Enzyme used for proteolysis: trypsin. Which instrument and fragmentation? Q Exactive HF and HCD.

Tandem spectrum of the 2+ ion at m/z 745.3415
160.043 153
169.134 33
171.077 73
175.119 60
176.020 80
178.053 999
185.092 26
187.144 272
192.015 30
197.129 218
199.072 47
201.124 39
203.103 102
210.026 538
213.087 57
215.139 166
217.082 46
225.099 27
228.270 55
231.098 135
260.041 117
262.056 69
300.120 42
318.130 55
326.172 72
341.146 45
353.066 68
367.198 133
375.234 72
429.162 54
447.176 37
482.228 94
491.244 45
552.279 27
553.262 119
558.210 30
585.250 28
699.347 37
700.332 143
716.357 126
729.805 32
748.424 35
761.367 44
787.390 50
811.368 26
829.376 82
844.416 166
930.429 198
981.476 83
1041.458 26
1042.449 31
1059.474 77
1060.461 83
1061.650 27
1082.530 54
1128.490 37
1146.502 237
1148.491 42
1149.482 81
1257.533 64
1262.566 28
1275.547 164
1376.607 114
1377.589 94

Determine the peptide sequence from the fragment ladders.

Precursor m/z 745.3415 at 2+ works out to 1488.668 Da neutral mass.

y series from the C-terminal end, starting value H2O + H+ (19.018):
y? 367.198: +348.180 = residues left unassigned
y? 482.228: +115.030 = perhaps D
y? 553.262: +71.034 = A
y? 700.332: +147.070 = F
y? 829.376: +129.044 = E
y? 930.429: +101.053 = T
y? 1059.474: +129.045 = E
y? 1146.502: +87.028 = S
y? 1275.547: +129.045 = E
y? 1376.607: +101.060 = T
From the end of the y ladder to the whole peptide (MH+): 113.07 = L/I

Sequence with mass gaps: LTESETEFA<gap 115.030><gap 348.180>. I and L are not distinguished.

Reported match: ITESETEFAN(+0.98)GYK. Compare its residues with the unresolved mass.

Gap 115.030 -> N(+0.98) (115.027)
Gap 348.180 -> GYK (348.180)
Peptide mass: 1488.662 Da (calculated).

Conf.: 99%
Ion assignments: y3 at 367.198, y4 at 482.228, y5 at 553.262, y6 at 700.332, y7 at 829.376, y8 at 930.429, y9 at 1059.474, y10 at 1146.502, y11 at 1275.547, y12 at 1376.607, b2 at 215.139, y7-H2O at 811.368, y9-H2O at 1041.458, y9-NH3 at 1042.449, y10-H2O at 1128.490, y11-H2O at 1257.533, b2-H2O at 197.129, b3-H2O at 326.172, a2 at 187.144, int TES-H2O at 300.120, int TES at 318.130, int TESE at 447.176